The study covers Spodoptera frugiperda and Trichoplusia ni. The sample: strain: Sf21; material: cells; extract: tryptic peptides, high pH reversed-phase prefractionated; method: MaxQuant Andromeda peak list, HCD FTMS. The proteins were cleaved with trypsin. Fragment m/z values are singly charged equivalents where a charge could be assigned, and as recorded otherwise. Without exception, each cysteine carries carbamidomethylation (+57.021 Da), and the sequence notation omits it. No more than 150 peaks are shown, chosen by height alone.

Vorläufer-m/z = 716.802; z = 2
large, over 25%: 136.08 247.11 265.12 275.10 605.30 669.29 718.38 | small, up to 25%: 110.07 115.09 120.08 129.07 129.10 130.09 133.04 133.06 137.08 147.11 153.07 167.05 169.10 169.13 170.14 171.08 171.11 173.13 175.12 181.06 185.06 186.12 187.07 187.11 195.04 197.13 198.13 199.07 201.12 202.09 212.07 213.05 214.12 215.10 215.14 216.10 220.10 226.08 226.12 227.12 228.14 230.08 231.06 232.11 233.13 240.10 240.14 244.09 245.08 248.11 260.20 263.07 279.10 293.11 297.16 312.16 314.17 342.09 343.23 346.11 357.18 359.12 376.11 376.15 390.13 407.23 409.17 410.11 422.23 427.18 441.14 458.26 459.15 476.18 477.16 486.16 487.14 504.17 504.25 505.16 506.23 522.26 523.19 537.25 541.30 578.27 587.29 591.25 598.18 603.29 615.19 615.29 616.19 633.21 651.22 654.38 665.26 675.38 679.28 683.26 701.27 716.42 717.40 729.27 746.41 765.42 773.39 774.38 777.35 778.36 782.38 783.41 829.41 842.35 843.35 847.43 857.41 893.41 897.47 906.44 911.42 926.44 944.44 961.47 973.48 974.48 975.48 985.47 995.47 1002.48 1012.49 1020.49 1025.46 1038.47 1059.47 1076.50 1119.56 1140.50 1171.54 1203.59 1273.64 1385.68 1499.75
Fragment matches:
mz,ion
147.11,y1
260.20,y2
407.23,y3
522.26,y4
669.29,y5
782.38,y6
911.42,y7
1025.46,y8
1140.50,y9
293.11,b2
651.22,b5
129.10,y1-H2O
130.09,y1-NH3
343.23,y3-CH4SO
458.26,y4-CH4SO
504.25,y4-H2O
605.30,y5-CH4SO
718.38,y6-CH4SO
847.43,y7-CH4SO
893.41,y7-H2O
961.47,y8-CH4SO
1076.50,y9-CH4SO
275.10,b2-H2O
390.13,b3-H2O
504.17,b4-H2O
505.16,b4-NH3
633.21,b5-H2O
265.12,a2
357.18,int. NEI
359.12,int. DNE
376.15,int. IM(ox)D
410.11,int. M(ox)DM(ox)
523.19,int. IM(ox)DM(ox)
136.08,imm Y
137.08,imm Y isotope
Match: EYDNEIM(ox)DM(ox)LK, probability 0.99
Monoisotopic mass: 1431.5898 Da
Explained intensity: 49%
Bond coverage: 9 of 10
Precursor neutral mass: 1431.589 Da